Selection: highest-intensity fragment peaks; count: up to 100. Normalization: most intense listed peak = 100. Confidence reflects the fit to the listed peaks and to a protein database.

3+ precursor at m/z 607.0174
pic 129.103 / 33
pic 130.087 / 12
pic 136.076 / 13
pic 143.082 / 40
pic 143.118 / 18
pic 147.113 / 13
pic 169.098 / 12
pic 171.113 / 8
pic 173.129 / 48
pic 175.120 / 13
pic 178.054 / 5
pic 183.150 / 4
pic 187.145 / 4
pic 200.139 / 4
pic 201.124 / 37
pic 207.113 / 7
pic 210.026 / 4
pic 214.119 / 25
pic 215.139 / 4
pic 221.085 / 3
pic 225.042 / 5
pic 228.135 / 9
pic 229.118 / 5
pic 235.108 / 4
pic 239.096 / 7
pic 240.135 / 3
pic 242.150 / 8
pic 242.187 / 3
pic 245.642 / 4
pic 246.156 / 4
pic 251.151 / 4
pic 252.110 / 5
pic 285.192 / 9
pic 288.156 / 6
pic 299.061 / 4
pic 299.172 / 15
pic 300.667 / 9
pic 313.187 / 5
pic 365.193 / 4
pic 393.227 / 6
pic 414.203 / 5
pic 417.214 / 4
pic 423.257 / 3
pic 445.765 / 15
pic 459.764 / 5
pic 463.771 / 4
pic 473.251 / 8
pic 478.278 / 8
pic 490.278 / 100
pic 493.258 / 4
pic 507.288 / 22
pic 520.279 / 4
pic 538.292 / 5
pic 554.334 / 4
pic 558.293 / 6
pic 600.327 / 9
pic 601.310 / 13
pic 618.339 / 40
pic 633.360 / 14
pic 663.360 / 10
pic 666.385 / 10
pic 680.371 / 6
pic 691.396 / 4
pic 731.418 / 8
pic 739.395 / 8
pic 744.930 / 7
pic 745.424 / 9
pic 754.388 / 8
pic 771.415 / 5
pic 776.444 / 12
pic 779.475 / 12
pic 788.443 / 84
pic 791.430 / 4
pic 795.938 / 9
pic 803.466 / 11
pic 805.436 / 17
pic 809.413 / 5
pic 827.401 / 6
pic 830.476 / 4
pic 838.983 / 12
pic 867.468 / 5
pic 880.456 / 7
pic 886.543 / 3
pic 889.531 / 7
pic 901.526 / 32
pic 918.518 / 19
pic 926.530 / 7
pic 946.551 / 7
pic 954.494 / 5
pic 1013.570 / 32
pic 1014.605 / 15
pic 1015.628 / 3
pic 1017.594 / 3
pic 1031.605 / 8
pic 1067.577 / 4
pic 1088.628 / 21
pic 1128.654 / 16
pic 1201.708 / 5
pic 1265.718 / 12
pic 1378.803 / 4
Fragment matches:
| m/z | ion |
|---|---|
| 175.12 | y(1) |
| 246.16 | y(2) |
| 393.23 | y(3) |
| 490.28 | y(4) |
| 245.64 | y(4)++ |
| 618.34 | y(5) |
| 731.42 | y(6) |
| 788.44 | y(7) |
| 901.53 | y(8) |
| 1014.61 | y(9) |
| 1128.65 | y(10) |
| 1265.72 | y(11) |
| 633.36 | y(11)++ |
| 1378.80 | y(12) |
| 803.47 | y(14)++ |
| 838.98 | y(15)++ |
| 143.08 | b(2) |
| 214.12 | b(3) |
| 313.19 | b(4) |
| 554.33 | b(6) |
| 691.40 | b(7) |
| 805.44 | b(8) |
| 918.52 | b(9) |
| 459.76 | b(9)++ |
| 1031.61 | b(10) |
| 1088.63 | b(11) |
| 1201.71 | b(12) |
| 473.25 | y(4)-NH3 |
| 601.31 | y(5)-NH3 |
| 771.42 | y(7)-NH3 |
| 745.42 | y(13)-NH3++ |
| 830.48 | y(15)-NH3++ |
| 285.19 | a(4) |
| 143.12 | AV-CO internal |
| 171.11 | AV internal |
| 200.14 | VQ-CO internal |
| 228.14 | VQ internal |
| 242.15 | QI internal |
| 251.15 | IH internal |
| 252.11 | HN internal |
| 299.17 | AVQ internal |
| 365.19 | IHN internal |
| 478.28 | VQIH internal |
Best match: AAAVQIHNLLGIQPFAR
Conf.: 99%
PTMs: none
Cleavages seen: 15 of 16
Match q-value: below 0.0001
Observed mass: 1818.030 Da

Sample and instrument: Sampled organism(s): Staphylococcus aureus. Conditions of this sample: material: cytoplasmic proteins; method: label-free nanoLC-MS/MS. Enzyme: trypsin.